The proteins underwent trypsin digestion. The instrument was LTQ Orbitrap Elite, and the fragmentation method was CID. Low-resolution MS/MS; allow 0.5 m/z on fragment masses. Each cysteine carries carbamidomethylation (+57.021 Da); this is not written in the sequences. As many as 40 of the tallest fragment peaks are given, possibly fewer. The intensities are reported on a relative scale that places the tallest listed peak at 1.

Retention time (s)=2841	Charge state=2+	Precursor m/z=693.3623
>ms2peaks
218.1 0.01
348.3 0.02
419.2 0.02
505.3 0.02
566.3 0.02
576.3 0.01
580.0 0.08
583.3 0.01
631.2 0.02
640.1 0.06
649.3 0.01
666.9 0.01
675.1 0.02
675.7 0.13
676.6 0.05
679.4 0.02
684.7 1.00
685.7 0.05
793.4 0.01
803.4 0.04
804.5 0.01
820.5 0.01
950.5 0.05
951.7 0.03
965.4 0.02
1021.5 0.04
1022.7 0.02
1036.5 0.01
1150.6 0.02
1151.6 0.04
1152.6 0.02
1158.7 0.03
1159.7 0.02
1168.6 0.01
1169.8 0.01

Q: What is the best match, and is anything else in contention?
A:
- QVHAFLNATADKA - 0.99

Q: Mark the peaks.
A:
- 684.7: prec-H2O²⁺
- 580.0: y11²⁺
- 950.5: y9
- 803.4: y8
- 1021.5: y10
- 1151.6: b11-NH3
- 951.7: y9 isotope
- 1158.7: y11
- 419.2: b4-NH3
- 1152.6: b11-NH3 isotope
- 566.3: b5-NH3
- 1159.7: y11 isotope
- 505.3: y5
- 1150.6: b11-H2O
- 1168.6: b11
- 218.1: y2
- 583.3: b5
- 804.5: y8 isotope
- 1169.8: b11 isotope

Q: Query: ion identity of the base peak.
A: m/z 684.7: prec-H2O²⁺, the whole peptide after loss of water.

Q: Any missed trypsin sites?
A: Missed cleavages: 1; C-terminal to K12.

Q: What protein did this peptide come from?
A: Phosphoglucomutase (HNR31_001492, A0A7W0BZR6), residues 571 to 583.

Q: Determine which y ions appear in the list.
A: y2, y5, y8, y9, y10 and y11.